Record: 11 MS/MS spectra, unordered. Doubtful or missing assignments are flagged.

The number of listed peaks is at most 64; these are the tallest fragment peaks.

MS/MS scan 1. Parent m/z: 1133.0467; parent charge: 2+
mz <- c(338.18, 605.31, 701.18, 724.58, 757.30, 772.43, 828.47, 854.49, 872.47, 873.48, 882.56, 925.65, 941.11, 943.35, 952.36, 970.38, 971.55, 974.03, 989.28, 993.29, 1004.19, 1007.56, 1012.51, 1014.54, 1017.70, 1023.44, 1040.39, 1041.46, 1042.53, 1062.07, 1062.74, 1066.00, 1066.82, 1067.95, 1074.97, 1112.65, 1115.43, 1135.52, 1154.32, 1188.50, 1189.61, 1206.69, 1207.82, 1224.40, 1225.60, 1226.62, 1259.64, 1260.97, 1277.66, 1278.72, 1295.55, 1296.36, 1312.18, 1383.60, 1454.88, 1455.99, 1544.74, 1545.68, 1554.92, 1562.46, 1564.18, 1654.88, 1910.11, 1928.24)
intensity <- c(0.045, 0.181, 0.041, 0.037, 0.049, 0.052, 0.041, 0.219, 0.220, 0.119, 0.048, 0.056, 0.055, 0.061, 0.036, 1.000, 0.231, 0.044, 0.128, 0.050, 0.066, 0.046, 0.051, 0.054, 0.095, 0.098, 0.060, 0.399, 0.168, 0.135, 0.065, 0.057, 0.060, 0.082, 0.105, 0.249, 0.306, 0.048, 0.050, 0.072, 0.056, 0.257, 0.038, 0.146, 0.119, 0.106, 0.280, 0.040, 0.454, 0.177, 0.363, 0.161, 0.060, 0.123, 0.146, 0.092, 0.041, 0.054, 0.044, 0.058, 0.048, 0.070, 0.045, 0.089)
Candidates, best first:
1. GSSGPPGATVASALAAPTS[+79.9663]PAVYR (prob. 90%)
2. GSSGPPGATVASALAAPT[+79.9663]SPAVYR (prob. 5%)
Same sequence; the site is what is uncertain.
Chemical formula: C95H154N27O35P
Mass error: -2.2 ppm
Residues the ladder does not order: G1-S3, P5-A8, T9-V10, S12-A13, P17-T18, P20-V22, Y23-R24
Matched peaks (first sequence):
970.38 y8
1277.66 b16-H2O
1041.46 y9
1295.55 b16
1206.69 b15-H2O
1112.65 y10
971.55 y8 isotope
872.47 y8-H3PO4
854.49 a11 or y17-H2O²⁺
605.31 y5
1278.72 b16-H2O isotope
1042.53 y9 isotope
1296.36 b16 isotope
1224.40 b15
1454.88 y14
989.28 y20²⁺
1383.60 y13
1023.44 y9-H2O
1017.70 y21²⁺
1455.99 y14 isotope
1654.88 y16
943.35 y9-H3PO4
1040.39 b13
1014.54 y10-H3PO4
772.43 y6
1135.52 b14-H2O
882.56 b11
338.18 y2
1207.82 b15-H2O isotope

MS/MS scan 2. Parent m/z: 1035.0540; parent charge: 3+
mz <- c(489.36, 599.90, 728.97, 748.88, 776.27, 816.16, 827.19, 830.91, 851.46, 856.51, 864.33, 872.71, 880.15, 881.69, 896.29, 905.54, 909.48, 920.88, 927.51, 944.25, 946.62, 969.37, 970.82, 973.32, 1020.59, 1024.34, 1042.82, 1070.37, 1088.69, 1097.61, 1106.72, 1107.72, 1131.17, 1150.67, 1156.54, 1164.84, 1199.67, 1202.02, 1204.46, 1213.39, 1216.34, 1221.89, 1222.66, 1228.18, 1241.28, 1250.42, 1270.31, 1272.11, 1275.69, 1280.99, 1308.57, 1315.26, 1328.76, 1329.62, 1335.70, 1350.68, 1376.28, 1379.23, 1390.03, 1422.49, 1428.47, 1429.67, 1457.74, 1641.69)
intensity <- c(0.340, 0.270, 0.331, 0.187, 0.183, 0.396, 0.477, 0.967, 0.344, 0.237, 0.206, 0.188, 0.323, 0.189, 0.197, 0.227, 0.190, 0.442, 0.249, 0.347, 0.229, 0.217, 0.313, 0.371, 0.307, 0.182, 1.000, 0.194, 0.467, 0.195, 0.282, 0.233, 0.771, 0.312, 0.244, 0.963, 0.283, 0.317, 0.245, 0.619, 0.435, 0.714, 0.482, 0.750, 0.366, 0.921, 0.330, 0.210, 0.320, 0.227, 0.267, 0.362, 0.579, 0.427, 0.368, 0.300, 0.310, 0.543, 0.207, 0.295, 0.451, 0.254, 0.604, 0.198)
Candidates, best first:
1. QQASEEREEEEGAS[+79.9663]QGEEDEDGDGAEGR (prob. 95%)
Chemical formula: C114H176N37O63P
Mass error: -1.3 ppm
Residues the ladder does not order: Q1-E10, S14-Q15, G16-E18, G24-R28
Matched peaks:
1042.82 b18²⁺
1164.84 b20²⁺
1250.42 b22²⁺
1221.89 b21²⁺
1216.34 y22²⁺ or b10
816.16 y15²⁺
1335.70 y13
944.25 y18²⁺
851.46 y16²⁺
489.36 y5
880.15 y17²⁺
1020.59 y10
905.54 y9
864.33 b16-H3PO4²⁺
1070.37 b9-NH3
776.27 y8
1024.34 y20-H3PO4²⁺

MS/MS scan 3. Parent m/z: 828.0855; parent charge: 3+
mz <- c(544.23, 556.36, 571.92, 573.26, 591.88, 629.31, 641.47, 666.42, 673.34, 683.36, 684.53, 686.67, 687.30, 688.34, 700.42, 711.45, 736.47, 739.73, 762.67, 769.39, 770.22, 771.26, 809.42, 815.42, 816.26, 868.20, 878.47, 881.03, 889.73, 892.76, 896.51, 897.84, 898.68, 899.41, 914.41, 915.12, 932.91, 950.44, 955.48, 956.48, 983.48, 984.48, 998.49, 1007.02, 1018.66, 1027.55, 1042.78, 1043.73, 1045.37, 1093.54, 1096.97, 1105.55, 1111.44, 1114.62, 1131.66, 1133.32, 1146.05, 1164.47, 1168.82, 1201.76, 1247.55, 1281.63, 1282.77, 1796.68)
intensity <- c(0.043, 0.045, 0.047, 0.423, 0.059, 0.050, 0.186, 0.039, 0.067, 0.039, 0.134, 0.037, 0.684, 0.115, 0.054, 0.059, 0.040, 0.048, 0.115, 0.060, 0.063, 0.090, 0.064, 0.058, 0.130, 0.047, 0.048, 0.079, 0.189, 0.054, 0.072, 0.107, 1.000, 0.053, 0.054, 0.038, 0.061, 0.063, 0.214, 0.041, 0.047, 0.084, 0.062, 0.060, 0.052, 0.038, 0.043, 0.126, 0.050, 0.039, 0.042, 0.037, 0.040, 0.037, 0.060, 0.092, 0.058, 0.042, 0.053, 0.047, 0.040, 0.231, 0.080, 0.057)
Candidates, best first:
1. QNQVTILANEAVSAENINPEEAK (prob. 99%)
Chemical formula: C104H172N30O40
Mass error: -0.0 ppm
Residues the ladder does not order: Q1-V4, T5-A11, A14-E15, N16-I17, P19-E21, A22-K23
Matched peaks:
898.68 b17²⁺
687.30 y6
573.26 y5
1281.63 b12
955.48 b18²⁺
889.73 b17-H2O²⁺
641.47 b12²⁺
684.53 b6 or b13²⁺
688.34 y6 isotope
1133.32 b21²⁺
1282.77 b12 isotope
896.51 y8-H2O
769.39 a7
1007.02 y19²⁺
711.45 b14-H2O²⁺
591.88 b11²⁺
914.41 y8
1093.54 b10-H2O
666.42 b6-H2O
1114.62 y10

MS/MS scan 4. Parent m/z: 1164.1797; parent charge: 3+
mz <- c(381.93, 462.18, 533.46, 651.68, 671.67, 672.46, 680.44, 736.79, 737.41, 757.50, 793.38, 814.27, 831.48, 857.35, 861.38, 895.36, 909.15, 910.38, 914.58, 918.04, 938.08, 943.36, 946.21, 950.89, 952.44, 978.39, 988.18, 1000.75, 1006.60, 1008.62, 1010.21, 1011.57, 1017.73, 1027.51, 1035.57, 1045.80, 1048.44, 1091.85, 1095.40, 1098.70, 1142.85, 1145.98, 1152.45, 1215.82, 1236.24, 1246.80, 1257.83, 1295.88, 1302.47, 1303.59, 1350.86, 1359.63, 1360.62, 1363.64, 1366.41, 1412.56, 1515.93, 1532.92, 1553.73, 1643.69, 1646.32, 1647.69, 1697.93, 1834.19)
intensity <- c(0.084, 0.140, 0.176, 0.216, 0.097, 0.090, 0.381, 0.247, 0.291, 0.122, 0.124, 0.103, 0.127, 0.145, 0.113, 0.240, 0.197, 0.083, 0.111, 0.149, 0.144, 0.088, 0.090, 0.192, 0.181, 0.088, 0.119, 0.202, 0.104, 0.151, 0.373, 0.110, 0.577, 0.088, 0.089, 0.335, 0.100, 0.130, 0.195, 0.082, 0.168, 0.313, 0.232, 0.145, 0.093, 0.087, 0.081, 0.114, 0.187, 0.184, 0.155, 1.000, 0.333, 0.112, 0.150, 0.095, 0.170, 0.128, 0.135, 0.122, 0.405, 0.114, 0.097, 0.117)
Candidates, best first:
1. AQPVHLGDS[+79.9663]DEDSDDEDILGPNLM[+15.9949]GQLASSLR (prob. 50%)
2. AQPVHLGDSDEDS[+79.9663]DDEDILGPNLM[+15.9949]GQLASSLR (prob. 40%)
Same sequence; the site is what is uncertain.
Matched peaks (first sequence):
1359.63 y13
1017.73 b19-H3PO4²⁺
1646.32 y30²⁺
680.44 y13²⁺
1010.21 b18²⁺
1045.80 b20-H3PO4²⁺
1360.62 y13 isotope
1095.40 b20²⁺
1302.47 y12
1303.59 y12 isotope
533.46 y5 or b5
462.18 y4
831.48 y8
1643.69 b15-H2O
757.50 y7-NH3
978.39 y9

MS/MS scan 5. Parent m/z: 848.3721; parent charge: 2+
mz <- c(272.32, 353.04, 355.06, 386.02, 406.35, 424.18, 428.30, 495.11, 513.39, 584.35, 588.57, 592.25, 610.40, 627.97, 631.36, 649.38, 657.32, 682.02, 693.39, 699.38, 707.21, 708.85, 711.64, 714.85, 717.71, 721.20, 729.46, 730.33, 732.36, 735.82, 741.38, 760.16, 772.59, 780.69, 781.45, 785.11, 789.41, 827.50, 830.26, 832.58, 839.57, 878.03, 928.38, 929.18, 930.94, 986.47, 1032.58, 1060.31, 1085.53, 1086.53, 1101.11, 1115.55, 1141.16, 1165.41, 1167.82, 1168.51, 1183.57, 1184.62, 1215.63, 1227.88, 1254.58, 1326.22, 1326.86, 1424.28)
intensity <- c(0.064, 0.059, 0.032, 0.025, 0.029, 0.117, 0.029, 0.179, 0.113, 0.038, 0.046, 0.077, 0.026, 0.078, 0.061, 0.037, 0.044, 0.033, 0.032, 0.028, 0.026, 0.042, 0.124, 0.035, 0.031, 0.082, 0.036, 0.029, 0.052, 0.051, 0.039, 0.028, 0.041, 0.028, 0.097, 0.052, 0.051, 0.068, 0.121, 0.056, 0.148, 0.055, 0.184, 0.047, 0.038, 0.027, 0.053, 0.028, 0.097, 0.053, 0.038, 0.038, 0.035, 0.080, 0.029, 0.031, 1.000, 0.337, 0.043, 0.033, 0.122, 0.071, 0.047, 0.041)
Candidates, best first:
1. SAPDAAPSATPFSGS[+79.9663]PR (prob. 75%)
2. SAPDAAPSATPFS[+79.9663]GSPR (prob. 20%)
Same sequence; the site is what is uncertain.
Matched peaks (first sequence):
1183.57 y11
1184.62 y11 isotope
928.38 y8
495.11 b6-H2O or y10-H3PO4²⁺
839.57 prec-H2O²⁺
1254.58 y12
830.26 y8-H3PO4
424.18 b5-H2O
513.39 b6
1085.53 y11-H3PO4
721.20 y14²⁺
627.97 y12²⁺
827.50 y7
272.32 y2
929.18 y8 isotope
729.46 y7-H3PO4
610.40 b7

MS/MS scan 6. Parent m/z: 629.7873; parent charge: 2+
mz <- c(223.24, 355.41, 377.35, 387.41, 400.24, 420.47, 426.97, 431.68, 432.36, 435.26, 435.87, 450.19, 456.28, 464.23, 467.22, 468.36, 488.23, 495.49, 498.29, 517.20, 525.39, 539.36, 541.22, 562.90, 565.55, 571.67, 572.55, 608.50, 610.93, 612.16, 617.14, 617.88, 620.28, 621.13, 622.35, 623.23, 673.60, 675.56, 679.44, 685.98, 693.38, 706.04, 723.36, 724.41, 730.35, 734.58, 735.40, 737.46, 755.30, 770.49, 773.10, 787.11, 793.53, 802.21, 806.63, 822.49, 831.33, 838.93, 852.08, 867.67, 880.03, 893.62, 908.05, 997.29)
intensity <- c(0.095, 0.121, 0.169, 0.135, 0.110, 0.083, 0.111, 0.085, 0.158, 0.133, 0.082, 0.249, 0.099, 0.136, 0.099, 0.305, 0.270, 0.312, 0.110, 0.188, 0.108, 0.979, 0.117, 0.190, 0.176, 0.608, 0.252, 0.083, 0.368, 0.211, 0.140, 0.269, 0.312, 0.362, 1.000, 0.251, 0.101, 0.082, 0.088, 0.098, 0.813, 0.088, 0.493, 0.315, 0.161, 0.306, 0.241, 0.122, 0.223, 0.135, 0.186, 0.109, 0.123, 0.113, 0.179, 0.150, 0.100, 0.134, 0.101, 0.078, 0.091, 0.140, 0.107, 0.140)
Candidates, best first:
1. AS[+79.9663]ITLAGTSSDR (prob. 90%)
2. ASIT[+79.9663]LAGTSSDR (prob. 10%)
Same sequence; the site is what is uncertain.
Chemical formula: C47H84N15O23P
Mass error: -0.1 ppm
Residues the ladder does not order: A1-T4, S10-R12
Matched peaks (first sequence):
622.35 y6
539.36 b6-H3PO4
693.38 y7
621.13 prec-H2O²⁺
468.36 b5-H3PO4
623.23 y6 isotope
806.63 y8
565.55 y5
377.35 y3
464.23 y4
435.26 b4-H2O
355.41 b4-H3PO4

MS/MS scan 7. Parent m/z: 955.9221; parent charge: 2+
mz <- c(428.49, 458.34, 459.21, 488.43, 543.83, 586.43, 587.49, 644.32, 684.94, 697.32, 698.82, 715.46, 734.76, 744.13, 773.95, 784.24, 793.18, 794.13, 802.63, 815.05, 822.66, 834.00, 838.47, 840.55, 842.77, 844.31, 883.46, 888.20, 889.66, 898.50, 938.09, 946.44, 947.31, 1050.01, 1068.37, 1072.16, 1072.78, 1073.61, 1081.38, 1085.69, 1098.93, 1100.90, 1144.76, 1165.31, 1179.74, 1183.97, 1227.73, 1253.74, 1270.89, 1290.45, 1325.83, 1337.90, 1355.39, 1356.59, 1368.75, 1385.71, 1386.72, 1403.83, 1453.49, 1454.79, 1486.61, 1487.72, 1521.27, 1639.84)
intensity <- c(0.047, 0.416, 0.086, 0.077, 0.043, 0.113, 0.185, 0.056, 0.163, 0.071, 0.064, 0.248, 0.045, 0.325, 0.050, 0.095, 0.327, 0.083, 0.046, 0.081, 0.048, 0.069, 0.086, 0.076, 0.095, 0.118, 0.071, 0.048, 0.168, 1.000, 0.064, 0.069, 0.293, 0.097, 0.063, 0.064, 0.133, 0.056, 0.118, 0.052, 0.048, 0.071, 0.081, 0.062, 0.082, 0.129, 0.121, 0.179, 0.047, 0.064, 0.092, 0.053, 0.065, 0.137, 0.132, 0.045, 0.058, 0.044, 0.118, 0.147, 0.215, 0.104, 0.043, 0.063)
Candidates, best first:
1. NLVTDS[+79.9663]EDLEEKPGER (prob. 90%)
2. NLVT[+79.9663]DSEDLEEKPGER (prob. 10%)
Same sequence; the site is what is uncertain.
Chemical formula: C75H124N21O35P
Mass error: -0.5 ppm
Residues the ladder does not order: N1-L2, S6-E7, D8-L9, P13-R16
Matched peaks (first sequence):
458.34 y4
793.18 y13²⁺
744.13 y13-H3PO4²⁺
947.31 prec-H2O²⁺
715.46 y6
1486.61 y13-H3PO4
684.94 y11²⁺
1072.78 y9
1368.75 y11
1227.73 b11-H3PO4
844.31 y7
1453.49 b12
586.43 y5
1487.72 y13-H3PO4 isotope
842.77 y14²⁺
1325.83 b11
459.21 y4 isotope
697.32 y6-H2O
1073.61 y9 isotope
428.49 b4
1385.71 y12-H3PO4

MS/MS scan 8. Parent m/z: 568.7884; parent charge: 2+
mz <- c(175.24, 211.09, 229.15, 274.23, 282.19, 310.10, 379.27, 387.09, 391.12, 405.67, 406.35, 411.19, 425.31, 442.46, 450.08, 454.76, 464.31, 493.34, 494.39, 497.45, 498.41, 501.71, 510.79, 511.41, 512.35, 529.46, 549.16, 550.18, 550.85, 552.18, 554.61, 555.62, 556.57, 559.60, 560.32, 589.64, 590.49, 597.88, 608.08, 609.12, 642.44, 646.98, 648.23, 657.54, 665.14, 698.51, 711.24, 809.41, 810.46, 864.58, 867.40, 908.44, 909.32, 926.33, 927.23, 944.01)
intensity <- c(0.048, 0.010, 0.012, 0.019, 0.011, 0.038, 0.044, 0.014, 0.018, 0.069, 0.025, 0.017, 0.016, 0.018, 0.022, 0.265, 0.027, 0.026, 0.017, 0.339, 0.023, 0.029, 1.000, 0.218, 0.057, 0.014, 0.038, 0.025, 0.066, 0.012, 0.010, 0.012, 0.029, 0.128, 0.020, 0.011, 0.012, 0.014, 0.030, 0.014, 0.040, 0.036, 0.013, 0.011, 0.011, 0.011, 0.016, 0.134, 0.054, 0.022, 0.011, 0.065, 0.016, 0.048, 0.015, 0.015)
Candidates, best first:
1. EVVS[+79.9663]LGPTVR (prob. 99%)
Chemical formula: C46H82N13O18P
Mass error: -1.4 ppm
Residues the ladder does not order: E1-V2, L5-V9
Matched peaks:
454.76 y8²⁺
511.41 y5-H2O
809.41 y7
559.60 prec-H2O²⁺
908.44 y8
175.24 y1
642.44 y6
310.10 b3-H2O
864.58 b9-H3PO4
909.32 y8 isotope

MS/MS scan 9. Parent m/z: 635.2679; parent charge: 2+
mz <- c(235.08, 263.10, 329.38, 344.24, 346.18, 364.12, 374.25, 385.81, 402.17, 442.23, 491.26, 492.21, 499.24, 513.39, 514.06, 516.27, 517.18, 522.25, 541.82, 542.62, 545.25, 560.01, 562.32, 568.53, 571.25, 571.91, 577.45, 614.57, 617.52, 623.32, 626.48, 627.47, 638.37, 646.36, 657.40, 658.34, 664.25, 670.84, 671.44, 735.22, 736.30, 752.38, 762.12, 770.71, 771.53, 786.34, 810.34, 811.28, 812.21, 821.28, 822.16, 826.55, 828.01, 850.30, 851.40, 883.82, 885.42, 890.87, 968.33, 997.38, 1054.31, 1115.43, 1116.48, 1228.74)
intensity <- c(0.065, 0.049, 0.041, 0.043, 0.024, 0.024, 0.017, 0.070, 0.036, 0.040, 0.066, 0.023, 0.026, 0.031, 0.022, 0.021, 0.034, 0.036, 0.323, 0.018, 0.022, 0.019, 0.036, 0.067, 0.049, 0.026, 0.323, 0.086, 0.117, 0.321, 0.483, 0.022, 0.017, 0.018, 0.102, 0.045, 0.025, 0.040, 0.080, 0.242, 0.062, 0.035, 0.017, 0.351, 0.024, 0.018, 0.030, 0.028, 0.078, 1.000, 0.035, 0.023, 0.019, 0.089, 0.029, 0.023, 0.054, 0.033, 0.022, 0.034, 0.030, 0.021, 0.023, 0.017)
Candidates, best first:
1. AGSGFNFFGT[+79.9663]GK (prob. 99%)
Chemical formula: C55H77N14O19P
Mass error: -1.1 ppm
Residues the ladder does not order: A1-S3, N6-F8, T10-K12
Matched peaks:
626.48 prec-H2O²⁺
850.30 y7
491.26 y5-H3PO4
885.42 b9
344.24 y4-H3PO4
442.23 y4
402.17 b5-H2O
752.38 y7-H3PO4
517.18 b6-NH3
997.38 y8
810.34 b8-H2O
1054.31 y9
851.40 y7 isotope
499.24 y8²⁺
664.25 b7-NH3
492.21 y5-H3PO4 isotope
968.33 b10-H3PO4
516.27 b6-H2O
638.37 y6-H3PO4

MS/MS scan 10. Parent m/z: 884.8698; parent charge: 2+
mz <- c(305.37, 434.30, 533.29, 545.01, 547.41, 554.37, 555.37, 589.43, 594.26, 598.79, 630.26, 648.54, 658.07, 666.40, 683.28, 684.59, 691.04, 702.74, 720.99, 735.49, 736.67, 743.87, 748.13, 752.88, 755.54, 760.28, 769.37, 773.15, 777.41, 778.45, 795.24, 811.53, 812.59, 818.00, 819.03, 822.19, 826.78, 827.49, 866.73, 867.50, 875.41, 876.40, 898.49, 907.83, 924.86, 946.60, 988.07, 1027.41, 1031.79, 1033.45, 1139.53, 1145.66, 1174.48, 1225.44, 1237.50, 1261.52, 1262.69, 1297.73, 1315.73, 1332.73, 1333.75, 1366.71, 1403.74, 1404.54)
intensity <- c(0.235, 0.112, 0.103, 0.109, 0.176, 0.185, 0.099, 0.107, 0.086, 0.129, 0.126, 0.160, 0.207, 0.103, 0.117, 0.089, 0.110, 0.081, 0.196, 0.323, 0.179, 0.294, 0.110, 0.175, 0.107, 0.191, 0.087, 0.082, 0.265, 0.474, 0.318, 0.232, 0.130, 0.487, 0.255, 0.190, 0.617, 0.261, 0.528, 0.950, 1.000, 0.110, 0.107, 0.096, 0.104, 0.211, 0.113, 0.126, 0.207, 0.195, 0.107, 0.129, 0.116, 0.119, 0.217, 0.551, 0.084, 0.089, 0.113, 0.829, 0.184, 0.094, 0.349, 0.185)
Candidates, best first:
1. S[+79.9663]PTAASM[+15.9949]ESYTLEGTK (prob. 98%)
Chemical formula: C70H114N17O32PS
Mass error: -1.3 ppm
Residues the ladder does not order: S1-T3, M7-E8, G14-K16
Matched peaks:
875.41 prec-H2O²⁺
1332.73 y12
1261.52 y11
1403.74 y13
305.37 y3
811.53 y7
1404.54 y13 isotope
1333.75 y12 isotope
547.41 y5
648.54 y6
812.59 y7 isotope
1174.48 y10
434.30 y4
898.49 y8
1366.71 b13-H3PO4
1262.69 y11 isotope

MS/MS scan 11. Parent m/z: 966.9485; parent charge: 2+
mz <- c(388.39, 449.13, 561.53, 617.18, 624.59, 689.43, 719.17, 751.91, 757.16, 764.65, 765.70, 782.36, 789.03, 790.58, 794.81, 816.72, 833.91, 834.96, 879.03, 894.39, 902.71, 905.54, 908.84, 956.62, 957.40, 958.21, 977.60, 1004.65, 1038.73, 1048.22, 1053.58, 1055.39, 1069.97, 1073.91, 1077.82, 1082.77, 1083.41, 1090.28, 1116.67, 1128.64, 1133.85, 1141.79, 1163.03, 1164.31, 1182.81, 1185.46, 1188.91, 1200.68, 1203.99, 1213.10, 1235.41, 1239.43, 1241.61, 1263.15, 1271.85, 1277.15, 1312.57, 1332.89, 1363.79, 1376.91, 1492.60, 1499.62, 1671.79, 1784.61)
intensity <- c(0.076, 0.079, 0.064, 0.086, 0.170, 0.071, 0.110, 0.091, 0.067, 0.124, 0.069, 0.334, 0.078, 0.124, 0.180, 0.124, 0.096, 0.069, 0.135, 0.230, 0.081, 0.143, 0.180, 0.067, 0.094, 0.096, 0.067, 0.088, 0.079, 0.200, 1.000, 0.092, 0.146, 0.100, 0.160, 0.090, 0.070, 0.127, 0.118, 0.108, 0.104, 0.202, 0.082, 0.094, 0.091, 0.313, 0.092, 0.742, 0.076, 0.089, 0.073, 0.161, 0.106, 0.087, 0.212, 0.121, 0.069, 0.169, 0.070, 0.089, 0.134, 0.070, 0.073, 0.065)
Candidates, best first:
1. M[+15.9949]VS[+79.9663]FTAFPAPGLGEGLSR (prob. 80%)
2. M[+15.9949]VSFT[+79.9663]AFPAPGLGEGLSR (prob. 5%)
Same sequence; the site is what is uncertain.
Matched peaks (first sequence):
1053.58 y11
1200.68 y12
782.36 b7-H3PO4
1271.85 y13
1048.22 b9
958.21 prec-H2O²⁺
1671.79 b16
956.62 y10
977.60 b8
561.53 y5

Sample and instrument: The study asks which phosphorylation events depend on the kinase TAR1 in Chlamydomonas reinhardtii under photoautotrophic nitrogen-deficient conditions with air containing 5% CO2. Wild type, the tar1-1 mutant and a third line (C1, probably a complemented line) were sampled at 0, 0.5 and 6 h, with four replicates each, for phosphoproteomics. Digest: trypsin. Measurements were performed with LTQ Orbitrap as the instrument. The fragment scans are low resolution (about ±0.5 m/z).